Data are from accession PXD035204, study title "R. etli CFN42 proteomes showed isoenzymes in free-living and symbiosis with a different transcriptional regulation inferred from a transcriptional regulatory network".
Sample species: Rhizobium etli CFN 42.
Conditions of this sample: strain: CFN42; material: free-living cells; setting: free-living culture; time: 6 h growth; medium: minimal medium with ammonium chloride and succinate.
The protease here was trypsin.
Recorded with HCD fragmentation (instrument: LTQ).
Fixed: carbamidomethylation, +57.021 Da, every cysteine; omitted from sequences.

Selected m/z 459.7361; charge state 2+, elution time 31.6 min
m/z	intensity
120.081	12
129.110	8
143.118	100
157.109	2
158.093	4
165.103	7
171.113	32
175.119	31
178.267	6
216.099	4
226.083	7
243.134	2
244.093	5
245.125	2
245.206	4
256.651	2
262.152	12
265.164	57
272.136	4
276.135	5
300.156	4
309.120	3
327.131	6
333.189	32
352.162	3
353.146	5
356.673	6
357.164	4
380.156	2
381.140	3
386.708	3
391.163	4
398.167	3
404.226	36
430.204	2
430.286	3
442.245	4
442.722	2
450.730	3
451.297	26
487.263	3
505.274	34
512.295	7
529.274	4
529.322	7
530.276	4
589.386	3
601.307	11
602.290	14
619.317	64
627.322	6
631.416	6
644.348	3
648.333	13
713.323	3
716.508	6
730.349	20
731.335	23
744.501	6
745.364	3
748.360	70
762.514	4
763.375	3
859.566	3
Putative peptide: GLENTAASR
Probability correct: 0.99
Formula: C36H63N13O15 | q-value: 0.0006 | Organism: Rhizobium etli | Residues whose order the peaks leave open: G1-L2
What each peak is: 175.119 [y1 +R], 262.152 [y2 +S], 333.189 [y3 +A], 404.226 [y4 +A], 505.274 [y5 +T], 619.317 [y6 +N], 748.360 [y7 +E], 171.113 [b2 +GL], 300.156 [b3 +E], 157.109 [y1-H2O], 158.093 [y1-NH3], 245.125 [y2-NH3], 487.263 [y5-H2O], 601.307 [y6-H2O], 602.290 [y6-NH3], 730.349 [y7-H2O], 731.335 [y7-NH3], 143.118 [a2], 450.730 [parent-H2O²⁺], 216.099 [internal-NT], 226.083 [internal-EN-H2O], 243.134 [internal-LE], 244.093 [internal-EN]